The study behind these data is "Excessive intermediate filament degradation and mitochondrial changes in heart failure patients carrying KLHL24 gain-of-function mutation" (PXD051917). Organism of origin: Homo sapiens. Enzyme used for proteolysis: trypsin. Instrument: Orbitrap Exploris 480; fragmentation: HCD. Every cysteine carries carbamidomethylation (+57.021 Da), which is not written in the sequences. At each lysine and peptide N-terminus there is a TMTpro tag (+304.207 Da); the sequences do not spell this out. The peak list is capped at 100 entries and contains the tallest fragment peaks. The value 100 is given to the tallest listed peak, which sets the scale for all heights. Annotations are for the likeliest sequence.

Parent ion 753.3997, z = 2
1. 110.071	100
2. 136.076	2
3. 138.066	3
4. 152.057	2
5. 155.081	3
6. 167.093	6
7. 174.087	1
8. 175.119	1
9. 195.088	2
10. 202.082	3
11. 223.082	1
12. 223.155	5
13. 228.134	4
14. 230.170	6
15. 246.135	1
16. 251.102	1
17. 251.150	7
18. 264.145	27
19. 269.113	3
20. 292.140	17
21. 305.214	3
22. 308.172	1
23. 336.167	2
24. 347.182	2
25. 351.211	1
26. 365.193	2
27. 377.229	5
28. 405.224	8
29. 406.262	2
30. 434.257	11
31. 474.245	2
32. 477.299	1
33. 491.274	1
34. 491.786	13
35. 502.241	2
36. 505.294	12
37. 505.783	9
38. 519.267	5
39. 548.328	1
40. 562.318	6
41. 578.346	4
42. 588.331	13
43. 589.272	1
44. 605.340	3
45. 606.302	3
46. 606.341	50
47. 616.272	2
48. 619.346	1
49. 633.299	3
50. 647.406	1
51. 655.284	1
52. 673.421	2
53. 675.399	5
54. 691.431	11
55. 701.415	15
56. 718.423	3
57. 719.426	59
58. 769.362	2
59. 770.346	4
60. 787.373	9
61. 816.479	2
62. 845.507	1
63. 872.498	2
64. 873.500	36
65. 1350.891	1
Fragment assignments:
269.113 → y2 +SY
633.299 → y5 +HLN
787.373 → y7 +PG
434.257 → b1 +E
505.294 → b2 +A
606.341 → b3 +T
719.426 → b4 +I
816.479 → b5 +P
873.500 → b6 +G
505.783 → b7++ +H
619.346 → b9++ +LN
251.102 → y2-H2O
616.272 → y5-NH3
769.362 → y7-H2O
770.346 → y7-NH3
588.331 → b3-H2O
701.415 → b4-H2O
406.262 → a1
477.299 → a2
578.346 → a3
691.431 → a4
845.507 → a6
155.081 → internal-PG
167.093 → internal-GH-CO
174.087 → internal-NS-CO
195.088 → internal-GH
202.082 → internal-NS
223.155 → internal-HL-CO
228.134 → internal-LN
251.150 → internal-HL
292.140 → internal-PGH
308.172 → internal-GHL
365.193 → internal-HLN
405.224 → internal-IPGH
519.267 → internal-PGHLN
606.302 → internal-PGHLNS
110.071 → immonium H
136.076 → immonium Y
305.214 → intact tag
Possible identities:
  EATIPGHLNSY: almost certain
Mods: only the fixed ones
Bonds covered: 8 of 10
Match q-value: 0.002
Cleavage: one end was not made by the enzyme
Residues whose order the peaks leave open: L8-N9, S10-Y11